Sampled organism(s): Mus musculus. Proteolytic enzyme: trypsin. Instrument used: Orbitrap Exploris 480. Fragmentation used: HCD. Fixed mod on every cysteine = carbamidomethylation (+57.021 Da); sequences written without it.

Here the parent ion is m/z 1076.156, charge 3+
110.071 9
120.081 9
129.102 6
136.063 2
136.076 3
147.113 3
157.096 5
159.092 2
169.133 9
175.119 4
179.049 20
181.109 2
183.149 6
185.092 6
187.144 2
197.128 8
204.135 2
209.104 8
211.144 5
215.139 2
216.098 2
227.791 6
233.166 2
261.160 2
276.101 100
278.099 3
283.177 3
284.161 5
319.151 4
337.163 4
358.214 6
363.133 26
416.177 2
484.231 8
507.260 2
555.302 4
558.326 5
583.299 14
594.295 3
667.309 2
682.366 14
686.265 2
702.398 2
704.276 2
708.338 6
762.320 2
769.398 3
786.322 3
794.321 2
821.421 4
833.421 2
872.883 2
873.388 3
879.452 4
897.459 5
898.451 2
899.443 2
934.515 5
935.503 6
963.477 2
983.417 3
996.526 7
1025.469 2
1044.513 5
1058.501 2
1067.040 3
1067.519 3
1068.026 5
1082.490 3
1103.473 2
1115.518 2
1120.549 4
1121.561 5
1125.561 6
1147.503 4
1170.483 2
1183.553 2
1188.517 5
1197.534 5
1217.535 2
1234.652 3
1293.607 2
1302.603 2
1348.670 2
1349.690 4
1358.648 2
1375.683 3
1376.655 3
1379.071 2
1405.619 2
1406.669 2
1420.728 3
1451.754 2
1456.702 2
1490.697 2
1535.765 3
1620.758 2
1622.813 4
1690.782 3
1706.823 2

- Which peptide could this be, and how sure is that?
  HAQFVVSQVESYDEAKDDDETPIFLSPC
Assignment confidence: very strong, 99%
Other candidates: n/a

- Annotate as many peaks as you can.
  y1: 179.049
y2: 276.101
y3: 363.133
y7: 833.421
b2: 209.104
b3: 337.163
b4: 484.231
b5: 583.299
b6: 682.366
b7: 769.398
b8: 897.459
b9: 996.526
b10: 1125.561
b12: 1375.683
b13: 1490.697
b15: 1690.782
b19++: 1082.490
b21++: 1197.534
b23++: 1302.603
b3-H2O: 319.151
b8-H2O: 879.452
b12-NH3: 1358.648
b21-H2O++: 1188.517
a2: 181.109
a5: 555.302
internal SP-CO: 157.096
internal PI-CO: 183.149
internal SP: 185.092
internal PI: 211.144
internal SQ: 216.098
internal IF-CO: 233.166
internal IF: 261.160
internal PIF: 358.214
internal PIFLS: 558.326
immonium H: 110.071
immonium F: 120.081
immonium Y: 136.076

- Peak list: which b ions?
  b2, b3, b4, b5, b6, b7, b8, b9, b10, b12, b13, b15, b19, b21 and b23.

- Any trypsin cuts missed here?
  The chain stayed uncut after K16, which makes 1.

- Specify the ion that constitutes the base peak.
  The ion observed at m/z 276.101 is y2. It represents the last 2 residues (PC), charge 1+.